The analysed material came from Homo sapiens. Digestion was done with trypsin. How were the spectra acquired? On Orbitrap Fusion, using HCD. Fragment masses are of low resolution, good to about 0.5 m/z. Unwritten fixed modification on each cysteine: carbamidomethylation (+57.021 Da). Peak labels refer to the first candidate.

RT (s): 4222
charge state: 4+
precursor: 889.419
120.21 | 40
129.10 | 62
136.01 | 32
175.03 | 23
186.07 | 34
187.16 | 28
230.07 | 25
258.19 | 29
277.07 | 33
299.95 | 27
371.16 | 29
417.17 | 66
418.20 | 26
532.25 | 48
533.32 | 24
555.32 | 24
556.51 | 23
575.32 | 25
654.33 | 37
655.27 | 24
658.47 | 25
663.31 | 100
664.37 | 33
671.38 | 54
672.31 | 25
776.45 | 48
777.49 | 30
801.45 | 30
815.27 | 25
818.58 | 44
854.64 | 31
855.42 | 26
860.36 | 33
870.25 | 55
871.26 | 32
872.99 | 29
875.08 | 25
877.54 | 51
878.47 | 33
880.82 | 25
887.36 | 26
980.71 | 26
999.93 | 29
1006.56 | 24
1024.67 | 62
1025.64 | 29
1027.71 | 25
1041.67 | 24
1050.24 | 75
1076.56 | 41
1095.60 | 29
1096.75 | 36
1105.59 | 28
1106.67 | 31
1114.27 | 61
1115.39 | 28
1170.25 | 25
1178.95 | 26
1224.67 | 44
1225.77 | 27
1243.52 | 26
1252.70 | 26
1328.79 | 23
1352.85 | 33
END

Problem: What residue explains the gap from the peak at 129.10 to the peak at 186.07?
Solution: Observed 56.97, residue mass 57.02, matched to glycine (G).

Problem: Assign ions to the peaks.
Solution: y1 at 175.03, y3 at 417.17, y4 at 532.25, y5 at 663.31, y6 at 776.45, y7 at 877.54, y8 at 1024.67, y9 at 1095.60, y10 at 1224.67, y11 at 1352.85, y13^2 at 815.27, y16^2 at 999.93, y17^2 at 1050.24, y18^2 at 1114.27, y19^2 at 1178.95, b2 at 129.10, b3 at 186.07, b5 at 371.16, b8 at 671.38, b9 at 818.58, b13 at 1328.79, y8-18 at 1006.56, b7-17 at 555.32, b10-18 at 887.36, Imm-F at 120.21, y3 iso1 at 418.20, y5 iso1 at 664.37, b8 iso1 at 672.31, y6 iso1 at 777.49, y7 iso1 at 878.47, y8 iso1 at 1025.64, y10 iso1 at 1225.77

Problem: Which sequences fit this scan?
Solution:
1. AGGANSNVFSM[Oxidation]FEQTQIQEFKEAFTIMDQNR (prob. 99%)

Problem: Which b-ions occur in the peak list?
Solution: b2, b3, b5, b8, b9 and b13.

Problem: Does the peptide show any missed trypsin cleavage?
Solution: Count: 1. Location: after K21.